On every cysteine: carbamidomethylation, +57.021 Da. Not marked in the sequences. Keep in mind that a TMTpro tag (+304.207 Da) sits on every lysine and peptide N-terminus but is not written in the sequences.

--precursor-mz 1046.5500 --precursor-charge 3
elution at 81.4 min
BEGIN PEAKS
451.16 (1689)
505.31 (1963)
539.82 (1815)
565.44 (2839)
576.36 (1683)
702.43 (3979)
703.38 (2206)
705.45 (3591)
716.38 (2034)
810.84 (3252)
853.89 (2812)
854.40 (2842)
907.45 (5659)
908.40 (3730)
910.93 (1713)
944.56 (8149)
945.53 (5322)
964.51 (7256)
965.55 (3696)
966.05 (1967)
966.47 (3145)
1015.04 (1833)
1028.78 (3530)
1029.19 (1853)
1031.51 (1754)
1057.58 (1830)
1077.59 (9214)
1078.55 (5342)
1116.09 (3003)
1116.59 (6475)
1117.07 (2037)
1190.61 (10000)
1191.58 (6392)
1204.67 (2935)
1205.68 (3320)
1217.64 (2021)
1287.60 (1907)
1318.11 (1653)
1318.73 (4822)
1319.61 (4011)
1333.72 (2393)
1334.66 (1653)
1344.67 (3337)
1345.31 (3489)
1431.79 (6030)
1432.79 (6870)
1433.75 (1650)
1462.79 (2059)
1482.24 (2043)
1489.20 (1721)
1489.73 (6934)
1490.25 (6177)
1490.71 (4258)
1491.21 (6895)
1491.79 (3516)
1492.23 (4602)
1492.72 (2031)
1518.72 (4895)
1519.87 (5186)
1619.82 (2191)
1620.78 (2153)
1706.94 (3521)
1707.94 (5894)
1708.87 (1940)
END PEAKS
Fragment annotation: 565.44 is y2+; 702.43 is y3+; 944.56 is y6+; 1057.58 is y7+; 1204.67 is y8+; 1333.72 is y9+; 1706.94 is y14+; 854.40 is y14++; 910.93 is y15++; 1031.51 is y17++; 1116.59 is y19++; 505.31 is b2+; 576.36 is b3+; 705.45 is b4+; 907.45 is b6+; 964.51 is b7+; 1077.59 is b8+; 1190.61 is b9+; 1318.73 is b10+; 1431.79 is b11+; 716.38 is b11++; 1287.60 is b23++; 810.84 is y13++ or b13++; 1518.72 is y12+ or b12+; 1619.82 is y13+ or b13+; 703.38 is y3+ isotope; 908.40 is b6+ isotope; 945.53 is y6+ isotope; 965.55 is b7+ isotope; 1078.55 is b8+ isotope; 1191.58 is b9+ isotope; 1319.61 is b10+ isotope; 1334.66 is y9+ isotope
Sequence: AEAESDGIIQISTGGAEFLGGQHNK (near certain)
Modifications: only the fixed ones
Chemical formula: C123[13C]14H219N33[15N]4O46
Calculated mass: 3136.6286 Da
Share of listed intensity explained: 57%
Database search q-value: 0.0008
Neutral mass: 3136.628 Da

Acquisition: Taxon: Streptomyces formicae. Experimental condition: material: whole-cell biomass; medium: SFM agar; time: 5 days growth. The proteins were cleaved with trypsin. Setup: Orbitrap Eclipse, CID. The fragment scans are low resolution (about ±0.5 m/z).